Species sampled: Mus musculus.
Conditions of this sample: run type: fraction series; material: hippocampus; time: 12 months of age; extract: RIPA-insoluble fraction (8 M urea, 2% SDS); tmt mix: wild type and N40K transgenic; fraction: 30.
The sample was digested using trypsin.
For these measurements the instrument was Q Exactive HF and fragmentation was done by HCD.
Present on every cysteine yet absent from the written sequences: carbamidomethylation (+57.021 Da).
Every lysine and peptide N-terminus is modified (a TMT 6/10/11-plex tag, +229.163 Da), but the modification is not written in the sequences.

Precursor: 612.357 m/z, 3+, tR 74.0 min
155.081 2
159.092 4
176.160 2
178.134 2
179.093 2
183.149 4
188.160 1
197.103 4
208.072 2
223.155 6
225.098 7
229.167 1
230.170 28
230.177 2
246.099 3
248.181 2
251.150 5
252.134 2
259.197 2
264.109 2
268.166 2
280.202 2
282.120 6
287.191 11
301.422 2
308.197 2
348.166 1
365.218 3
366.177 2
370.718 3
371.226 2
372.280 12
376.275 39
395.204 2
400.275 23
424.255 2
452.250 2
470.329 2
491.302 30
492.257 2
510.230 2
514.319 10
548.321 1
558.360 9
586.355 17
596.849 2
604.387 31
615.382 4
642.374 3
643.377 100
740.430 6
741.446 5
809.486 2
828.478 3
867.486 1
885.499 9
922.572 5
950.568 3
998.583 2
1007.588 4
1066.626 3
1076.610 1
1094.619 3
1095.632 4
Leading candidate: GLWGPPIGSHLDK (0.99)
From protein: WD repeat and FYVE domain-containing protein 3 (Wdfy3, Q6VNB8)
Observed mass: 1834.049 Da
Stretches of unproven order: none
Interpreted peaks:
int. GP	155.081
imm. W	159.092
int. SH-CO	197.103
int. HL-CO	223.155
int. SH	225.098
cleaved tag	230.170
int. HL	251.150
int. GPP	252.134
a1	259.197
int. GSH-H2O	264.109
int. PIG	268.166
int. GSH	282.120
b1	287.191
int. PPI	308.197
int. GPPI	365.218
int. HLD	366.177
y4++	371.226
a2	372.280
y1	376.275
int. IGSH	395.204
b2	400.275
int. PPIGS	452.250
y2	491.302
int. PIGSH	492.257
y8++	548.321
a3	558.360
b3	586.355
y9++	596.849
y3	604.387
a4	615.382
b4	643.377
b5	740.430
y4	741.446
y5	828.478
y6-H2O	867.486
y6	885.499
a7	922.572
b7	950.568
y7	998.583
b8	1007.588
a9	1066.626
b9-H2O	1076.610
b9	1094.619
y8	1095.632